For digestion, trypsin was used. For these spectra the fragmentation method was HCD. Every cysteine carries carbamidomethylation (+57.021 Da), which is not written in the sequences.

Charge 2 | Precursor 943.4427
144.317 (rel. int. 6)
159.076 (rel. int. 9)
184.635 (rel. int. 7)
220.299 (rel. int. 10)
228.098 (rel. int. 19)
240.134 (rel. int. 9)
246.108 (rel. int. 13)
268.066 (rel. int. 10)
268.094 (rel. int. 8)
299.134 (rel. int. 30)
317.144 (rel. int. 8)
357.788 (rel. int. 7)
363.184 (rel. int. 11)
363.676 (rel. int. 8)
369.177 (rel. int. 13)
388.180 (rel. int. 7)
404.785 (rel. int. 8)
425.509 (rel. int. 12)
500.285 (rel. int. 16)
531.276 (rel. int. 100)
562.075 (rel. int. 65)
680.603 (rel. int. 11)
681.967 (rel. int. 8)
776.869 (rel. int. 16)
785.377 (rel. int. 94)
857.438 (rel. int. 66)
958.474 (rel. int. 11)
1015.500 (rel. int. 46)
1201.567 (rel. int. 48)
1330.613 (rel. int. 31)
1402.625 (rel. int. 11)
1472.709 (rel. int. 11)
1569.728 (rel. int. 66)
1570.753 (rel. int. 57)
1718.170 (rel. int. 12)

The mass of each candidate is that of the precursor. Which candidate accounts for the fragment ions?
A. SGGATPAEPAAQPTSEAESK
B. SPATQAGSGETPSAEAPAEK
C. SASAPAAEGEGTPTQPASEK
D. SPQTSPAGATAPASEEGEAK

Candidate C. Match counts for b and y ions: 1 for A, 1 for B, 13 for C and 1 for D.

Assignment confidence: 0.99
Fragment annotation: y3 363.18, y5 531.28, y8 857.44, y9 958.47, y10 1015.50, y12 1201.57, y13 1330.61, y15 1472.71, y16 1569.73, y16^2 785.38, b2 159.08, b3 246.11, b4 317.14, y16-17^2 776.87, b3-18 228.10, b4-18 299.13, internal-APA 240.13, internal-PAAE 369.18